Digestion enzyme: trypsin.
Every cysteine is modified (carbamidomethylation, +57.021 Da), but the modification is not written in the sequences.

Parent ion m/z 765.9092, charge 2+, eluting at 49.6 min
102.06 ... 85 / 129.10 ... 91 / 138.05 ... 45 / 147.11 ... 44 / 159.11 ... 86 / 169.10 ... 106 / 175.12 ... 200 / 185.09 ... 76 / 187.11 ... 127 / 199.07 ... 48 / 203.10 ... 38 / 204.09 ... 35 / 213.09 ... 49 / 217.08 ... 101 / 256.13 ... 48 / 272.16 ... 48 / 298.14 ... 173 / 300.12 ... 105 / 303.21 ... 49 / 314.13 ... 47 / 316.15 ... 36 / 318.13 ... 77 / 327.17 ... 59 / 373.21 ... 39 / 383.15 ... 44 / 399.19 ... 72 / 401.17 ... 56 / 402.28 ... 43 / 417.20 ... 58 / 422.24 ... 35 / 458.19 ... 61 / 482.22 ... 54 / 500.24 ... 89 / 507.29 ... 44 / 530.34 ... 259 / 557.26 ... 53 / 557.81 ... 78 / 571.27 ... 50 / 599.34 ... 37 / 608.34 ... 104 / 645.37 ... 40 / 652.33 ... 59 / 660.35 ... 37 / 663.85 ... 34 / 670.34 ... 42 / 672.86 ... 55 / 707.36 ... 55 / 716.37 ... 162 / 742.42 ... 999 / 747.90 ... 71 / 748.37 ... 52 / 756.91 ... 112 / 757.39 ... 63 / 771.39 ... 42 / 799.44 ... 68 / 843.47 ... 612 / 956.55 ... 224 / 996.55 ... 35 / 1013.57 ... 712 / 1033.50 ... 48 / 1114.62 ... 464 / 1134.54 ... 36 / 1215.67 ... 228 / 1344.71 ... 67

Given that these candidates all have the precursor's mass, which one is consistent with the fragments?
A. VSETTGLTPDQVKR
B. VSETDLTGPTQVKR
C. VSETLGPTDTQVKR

VSETTGLTPDQVKR, labeled A. b and y ions matched to peaks: 21 for A, 14 for B and 14 for C.

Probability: 99%
Fragment matches: 102.06 = imm E | 159.11 = a2 | 169.10 = b2-18 | 175.12 = y1 | 185.09 = internal PD-28 | 187.11 = b2 | 199.07 = internal SE-18 | 203.10 = internal TT | 213.09 = internal PD | 217.08 = internal SE | 272.16 = internal TGL | 298.14 = b3-18 | 300.12 = internal SET-18 | 303.21 = y2 | 314.13 = internal TPD | 316.15 = b3 | 318.13 = internal SET | 373.21 = internal TTGL | 399.19 = b4-18 | 402.28 = y3 | 417.20 = b4 | 422.24 = y7^2+ | 500.24 = b5-18 | 507.29 = y9^2+ | 530.34 = y4 | 557.26 = b6-18 | 557.81 = y10^2+ | 599.34 = y11-18^2+ | 608.34 = y11^2+ | 645.37 = y5 | 663.85 = y12-18^2+ | 670.34 = b7-18 | 672.86 = y12^2+ | 707.36 = y13-18^2+ | 716.37 = y13^2+ | 742.42 = y6 | 756.91 = precursor-18^2+ | 771.39 = b8-18 | 843.47 = y7 | 956.55 = y8 | 996.55 = y9-17 | 1013.57 = y9 | 1114.62 = y10 | 1215.67 = y11 | 1344.71 = y12